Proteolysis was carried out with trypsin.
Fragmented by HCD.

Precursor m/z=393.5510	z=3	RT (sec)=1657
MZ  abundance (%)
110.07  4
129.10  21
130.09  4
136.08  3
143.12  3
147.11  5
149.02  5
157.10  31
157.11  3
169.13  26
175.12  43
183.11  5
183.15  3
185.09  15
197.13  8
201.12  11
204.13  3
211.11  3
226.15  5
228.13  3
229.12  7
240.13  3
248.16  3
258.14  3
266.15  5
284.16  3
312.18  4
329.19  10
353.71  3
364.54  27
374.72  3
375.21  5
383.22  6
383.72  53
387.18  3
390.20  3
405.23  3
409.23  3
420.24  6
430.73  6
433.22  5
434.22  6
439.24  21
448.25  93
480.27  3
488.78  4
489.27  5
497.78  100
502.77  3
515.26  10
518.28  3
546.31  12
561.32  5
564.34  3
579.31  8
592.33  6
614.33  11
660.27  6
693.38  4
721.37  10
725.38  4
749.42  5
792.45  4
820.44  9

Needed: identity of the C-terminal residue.
R (arginine).

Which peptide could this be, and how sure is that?
SPVEGLGRAHR
How sure: 99%
Other possibilities: none close

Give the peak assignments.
[(175.12, "y1"), (312.18, "y2"), (383.22, "y3"), (383.72, "y7++"), (448.25, "y8++"), (497.78, "y9++"), (546.31, "y10++"), (364.54, "y10+++"), (185.09, "b2"), (284.16, "b3"), (157.11, "y1-H2O"), (579.31, "y5-NH3"), (749.42, "y7-NH3"), (375.21, "y7-NH3++"), (439.24, "y8-H2O++"), (488.78, "y9-H2O++"), (489.27, "y9-NH3++"), (266.15, "b3-H2O"), (157.10, "a2"), (169.13, "internal PV-CO"), (197.13, "internal PV"), (201.12, "internal VE-CO"), (211.11, "internal VE-H2O"), (228.13, "internal GLG"), (229.12, "internal VE"), (110.07, "imm(H)")]